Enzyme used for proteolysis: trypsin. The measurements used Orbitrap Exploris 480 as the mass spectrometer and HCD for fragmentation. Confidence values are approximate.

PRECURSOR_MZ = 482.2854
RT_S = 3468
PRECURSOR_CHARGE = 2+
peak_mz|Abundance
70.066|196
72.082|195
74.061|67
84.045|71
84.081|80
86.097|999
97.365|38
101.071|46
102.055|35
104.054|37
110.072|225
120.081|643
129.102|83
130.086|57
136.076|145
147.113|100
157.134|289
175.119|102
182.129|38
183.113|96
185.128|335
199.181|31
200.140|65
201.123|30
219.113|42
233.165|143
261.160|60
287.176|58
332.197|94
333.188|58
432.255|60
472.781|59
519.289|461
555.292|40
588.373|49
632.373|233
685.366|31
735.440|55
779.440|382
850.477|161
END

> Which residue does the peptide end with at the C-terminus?
Arginine, symbol R.

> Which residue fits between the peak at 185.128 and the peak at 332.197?
The distance between the peaks is 147.069, which fits the residue mass of phenylalanine (F), 147.068.

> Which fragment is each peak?
| m/z | ion |
|---|---|
| 175.119 | y1 +R |
| 333.188 | y3 +SA |
| 432.255 | y4 +V |
| 519.289 | y5 +S |
| 632.373 | y6 +L |
| 779.440 | y7 +F |
| 850.477 | y8 +A |
| 185.128 | b2 +IA |
| 332.197 | b3 +F |
| 157.134 | a2 |
| 183.113 | internal LS-H2O |
| 201.123 | internal LS |
| 219.113 | internal AF |
| 233.165 | internal FL-CO |
| 261.160 | internal FL |
| 72.082 | imm V |
| 86.097 | imm L/I |
| 120.081 | imm F |

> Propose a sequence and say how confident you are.
IAFLSVSAR
Estimated confidence: high, 99%
Close rivals: n/a